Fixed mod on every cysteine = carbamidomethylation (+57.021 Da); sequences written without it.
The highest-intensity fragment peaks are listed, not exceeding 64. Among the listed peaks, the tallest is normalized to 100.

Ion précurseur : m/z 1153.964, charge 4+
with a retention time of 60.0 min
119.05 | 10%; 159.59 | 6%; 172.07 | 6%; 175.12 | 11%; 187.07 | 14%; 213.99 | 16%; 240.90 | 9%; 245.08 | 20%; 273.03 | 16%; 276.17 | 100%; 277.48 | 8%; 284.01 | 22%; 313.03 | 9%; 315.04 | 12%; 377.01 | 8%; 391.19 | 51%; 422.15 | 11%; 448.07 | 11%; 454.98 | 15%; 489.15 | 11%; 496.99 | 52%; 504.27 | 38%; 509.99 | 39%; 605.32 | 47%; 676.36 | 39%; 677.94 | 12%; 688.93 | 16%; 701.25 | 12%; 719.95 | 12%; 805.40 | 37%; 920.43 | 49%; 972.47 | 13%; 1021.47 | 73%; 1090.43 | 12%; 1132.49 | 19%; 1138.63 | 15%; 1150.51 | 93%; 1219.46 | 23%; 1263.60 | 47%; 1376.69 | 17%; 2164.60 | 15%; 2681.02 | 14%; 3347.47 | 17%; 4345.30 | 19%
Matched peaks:
  175.12 y1
  276.17 y2
  391.19 y3
  504.27 y4
  605.32 y5
  676.36 y6
  805.40 y7
  920.43 y8
  1021.47 y9
  1150.51 y10
  1263.60 y11
  1376.69 y12
  1132.49 y10-H2O
  187.07 int. EG
  245.08 int. ED
  422.15 int. EEY
  489.15 int. EDED
Top candidate: QDCSALCEEEEDEDEGEAADMEEYEESGLLETDEATLDTR
ID confidence: fairly high
Mods: only the fixed ones
Elemental formula: C182H278N46O88S3
Calculated mass: 4611.7855 Da
Intensity explained: 62%
Protein: Ubiquitin-like-conjugating enzyme ATG3 (ATG3, Q9NT62)
Protein's organism: Homo sapiens
Precursor neutral mass: 4611.827 Da
Order not shown by the fragments: Q1-G28

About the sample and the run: Origin (species): Homo sapiens. The experiment used HCD for fragmentation.